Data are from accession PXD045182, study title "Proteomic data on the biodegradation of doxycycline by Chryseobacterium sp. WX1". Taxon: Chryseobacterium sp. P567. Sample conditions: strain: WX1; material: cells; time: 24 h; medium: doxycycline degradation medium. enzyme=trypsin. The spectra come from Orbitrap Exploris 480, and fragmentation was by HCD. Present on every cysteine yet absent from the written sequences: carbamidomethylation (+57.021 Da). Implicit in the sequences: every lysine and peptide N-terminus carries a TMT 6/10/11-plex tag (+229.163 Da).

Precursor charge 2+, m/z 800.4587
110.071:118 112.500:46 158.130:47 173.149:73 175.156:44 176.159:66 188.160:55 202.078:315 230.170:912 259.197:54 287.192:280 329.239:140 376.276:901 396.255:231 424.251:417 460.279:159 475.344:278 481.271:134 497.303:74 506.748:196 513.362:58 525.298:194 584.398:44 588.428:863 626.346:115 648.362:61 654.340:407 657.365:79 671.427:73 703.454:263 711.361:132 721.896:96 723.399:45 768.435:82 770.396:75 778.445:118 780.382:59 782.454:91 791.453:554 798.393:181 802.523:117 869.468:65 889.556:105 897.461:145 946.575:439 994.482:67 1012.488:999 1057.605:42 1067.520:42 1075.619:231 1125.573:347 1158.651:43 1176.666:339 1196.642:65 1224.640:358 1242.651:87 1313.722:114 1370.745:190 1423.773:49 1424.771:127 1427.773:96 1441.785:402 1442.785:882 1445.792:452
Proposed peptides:
#1 GHTEGSVDLVK	very high, 99%
Calculated mass: 1598.9034 Da
Share of listed intensity explained: 71%
Bonds covered: 10 of 10
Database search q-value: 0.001
Observed mass: 1598.903 Da
Residues the ladder does not order: none
Marked peaks: 376.276 -> y1 | 475.344 -> y2 | 588.428 -> y3 | 703.454 -> y4 | 802.523 -> y5 | 889.556 -> y6 | 946.575 -> y7 | 1075.619 -> y8 | 1176.666 -> y9 | 1313.722 -> y10 | 657.365 -> y10++ | 287.192 -> b1 | 424.251 -> b2 | 525.298 -> b3 | 654.340 -> b4 | 711.361 -> b5 | 798.393 -> b6 | 897.461 -> b7 | 1012.488 -> b8 | 506.748 -> b8++ | 1125.573 -> b9 | 1224.640 -> b10 | 1057.605 -> y8-H2O | 1158.651 -> y9-H2O | 648.362 -> y10-H2O++ | 780.382 -> b6-H2O | 994.482 -> b8-H2O | 259.197 -> a1 | 396.255 -> a2 | 497.303 -> a3 | 626.346 -> a4 | 770.396 -> a6 | 869.468 -> a7 | 1196.642 -> a10 | 791.453 -> p-H2O++ | 110.071 -> immonium H | 230.170 -> intact tag